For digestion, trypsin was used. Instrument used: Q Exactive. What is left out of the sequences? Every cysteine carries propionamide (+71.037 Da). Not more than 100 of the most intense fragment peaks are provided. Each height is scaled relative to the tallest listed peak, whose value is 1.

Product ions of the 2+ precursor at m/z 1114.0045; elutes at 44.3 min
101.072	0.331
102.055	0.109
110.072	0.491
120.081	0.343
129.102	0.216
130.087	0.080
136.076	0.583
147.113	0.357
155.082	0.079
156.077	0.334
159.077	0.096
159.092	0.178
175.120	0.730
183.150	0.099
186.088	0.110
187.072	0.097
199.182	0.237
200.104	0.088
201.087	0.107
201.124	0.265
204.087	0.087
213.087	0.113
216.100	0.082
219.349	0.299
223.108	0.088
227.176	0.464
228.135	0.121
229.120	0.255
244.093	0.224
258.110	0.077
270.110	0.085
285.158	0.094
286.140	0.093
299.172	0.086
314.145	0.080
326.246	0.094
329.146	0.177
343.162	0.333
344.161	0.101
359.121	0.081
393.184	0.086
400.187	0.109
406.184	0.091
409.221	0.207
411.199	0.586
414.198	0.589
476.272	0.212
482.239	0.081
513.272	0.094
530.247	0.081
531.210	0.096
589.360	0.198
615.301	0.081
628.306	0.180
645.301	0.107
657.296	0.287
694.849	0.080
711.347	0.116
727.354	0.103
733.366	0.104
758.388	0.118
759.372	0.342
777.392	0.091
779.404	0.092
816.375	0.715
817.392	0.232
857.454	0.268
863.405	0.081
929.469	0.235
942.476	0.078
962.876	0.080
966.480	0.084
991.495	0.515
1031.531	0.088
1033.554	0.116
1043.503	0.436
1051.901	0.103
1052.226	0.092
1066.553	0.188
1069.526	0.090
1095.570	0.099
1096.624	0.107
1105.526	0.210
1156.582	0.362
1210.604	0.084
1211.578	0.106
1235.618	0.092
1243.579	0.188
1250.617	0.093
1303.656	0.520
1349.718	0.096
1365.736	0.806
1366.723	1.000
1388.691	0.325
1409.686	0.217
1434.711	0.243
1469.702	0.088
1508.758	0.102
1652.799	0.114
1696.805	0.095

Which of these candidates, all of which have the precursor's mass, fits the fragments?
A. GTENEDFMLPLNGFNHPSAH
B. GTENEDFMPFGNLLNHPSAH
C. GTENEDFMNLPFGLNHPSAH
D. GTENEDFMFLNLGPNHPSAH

GTENEDFMFLNLGPNHPSAH, option D. Matched b and y fragment ions: 8 for A, 8 for B, 8 for C and 12 for D.

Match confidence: firm, 99%
Fragment annotation: imm E (102.06), imm H (110.07), imm F (120.08), y1 (156.08), b2 (159.08), b3-H2O (270.11), int(NLG) (285.16), y3 (314.15), int(NED) (359.12), y4-H2O (393.18), int(GPNH) (406.18), y4 (411.20), y5-H2O (530.25), b5 (531.21), y8 (816.38), y9 (929.47), y10 (1043.50), y11 (1156.58), y12 (1303.66), y13 (1434.71), y15 (1696.81)